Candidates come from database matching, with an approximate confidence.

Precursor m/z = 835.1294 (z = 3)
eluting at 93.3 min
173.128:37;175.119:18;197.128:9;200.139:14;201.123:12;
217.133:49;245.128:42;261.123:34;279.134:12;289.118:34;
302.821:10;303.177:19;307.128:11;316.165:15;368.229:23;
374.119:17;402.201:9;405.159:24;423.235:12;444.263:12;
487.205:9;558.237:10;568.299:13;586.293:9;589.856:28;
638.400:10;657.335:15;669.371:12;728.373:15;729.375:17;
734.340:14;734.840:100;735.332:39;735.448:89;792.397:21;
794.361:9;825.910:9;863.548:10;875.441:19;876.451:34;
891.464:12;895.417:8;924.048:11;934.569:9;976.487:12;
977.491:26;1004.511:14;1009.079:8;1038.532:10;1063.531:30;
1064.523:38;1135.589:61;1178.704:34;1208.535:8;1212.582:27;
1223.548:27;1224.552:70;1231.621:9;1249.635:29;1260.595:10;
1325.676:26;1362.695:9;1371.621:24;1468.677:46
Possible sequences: {"(ac)-DTDIAVHTFLGIPFAKPPVGPLR": "30%", "something unlisted": "70%"}
Observed mass: 2502.366 Da
Fragment matches: 175.119 [y1], 316.165 [int. PFA], 368.229 [y7++], 374.119 [b3], 444.263 [int. PFAK], 487.205 [b4], 558.237 [b5], 589.856 [y11++], 638.400 [y6], 735.448 [y7], 794.361 [b7], 863.548 [y8], 876.451 [b16-NH3++], 895.417 [b8], 924.048 [y17++], 934.569 [y9], 1009.079 [y19++], 1178.704 [y11], 1212.582 [b11], 1325.676 [b12]

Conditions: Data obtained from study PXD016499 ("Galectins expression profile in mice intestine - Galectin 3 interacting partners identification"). This one is from Mus musculus. The sample: strain: C57BL/6; material: jejunum enterocytes. The protein sample was treated with trypsin for digestion. Fragmentation method: HCD.